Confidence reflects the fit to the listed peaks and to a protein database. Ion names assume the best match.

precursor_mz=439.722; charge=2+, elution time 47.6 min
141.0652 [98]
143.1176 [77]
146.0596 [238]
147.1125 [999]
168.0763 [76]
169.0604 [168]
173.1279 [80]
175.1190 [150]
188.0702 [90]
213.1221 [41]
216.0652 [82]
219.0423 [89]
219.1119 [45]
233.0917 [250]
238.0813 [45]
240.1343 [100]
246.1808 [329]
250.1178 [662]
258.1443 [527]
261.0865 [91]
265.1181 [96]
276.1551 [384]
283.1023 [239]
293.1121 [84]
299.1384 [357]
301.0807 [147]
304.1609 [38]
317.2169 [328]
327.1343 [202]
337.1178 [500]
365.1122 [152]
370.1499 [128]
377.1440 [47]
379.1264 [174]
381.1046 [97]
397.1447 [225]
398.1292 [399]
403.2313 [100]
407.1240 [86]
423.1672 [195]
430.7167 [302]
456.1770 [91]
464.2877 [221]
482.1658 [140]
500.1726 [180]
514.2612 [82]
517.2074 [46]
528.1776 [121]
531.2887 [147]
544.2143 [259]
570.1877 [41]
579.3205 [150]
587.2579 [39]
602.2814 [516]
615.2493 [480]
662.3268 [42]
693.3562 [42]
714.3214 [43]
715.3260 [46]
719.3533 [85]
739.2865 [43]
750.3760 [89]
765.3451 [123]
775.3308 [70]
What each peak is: y1+ +K 147.1125, y2+ +V 246.1808, y3+ +A 317.2169, y4+ +F 464.2877, y6+ +ND 693.3562, y7+ +G 750.3760, b2-H2O+ 168.0763, b2-NH3+ 169.0604, b3-NH3+ 283.1023, b4-H2O+ 397.1447, b4-NH3+ 398.1292, b5-H2O+ 544.2143, b6-H2O+ 615.2493, b7-H2O+ 714.3214, precursor-H2O++ 430.7167, int(NDF) 377.1440
Sequence: QGNDFAVK
Certainty: 99%
Also possible: none
Elemental formula: C38H59N11O13
Cleavages seen: 6 of 7
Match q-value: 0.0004
Protein match: MBL fold metallo-hydrolase (B9G79_04775, A0A1Z3N653)
Species: Bdellovibrio bacteriovorus
Stretches of unproven order: N3-D4

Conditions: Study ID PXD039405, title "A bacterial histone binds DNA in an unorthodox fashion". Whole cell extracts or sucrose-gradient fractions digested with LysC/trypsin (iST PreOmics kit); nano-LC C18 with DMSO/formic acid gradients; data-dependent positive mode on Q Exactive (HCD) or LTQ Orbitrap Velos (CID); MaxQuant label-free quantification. Recorded for this sample: organism: Bdellovibrio bacteriovorus; material: cells; extract: whole cell extract; method: Q Exactive, HCD, 120 min gradient. Digestion enzyme: trypsin. Fragmentation was done with HCD.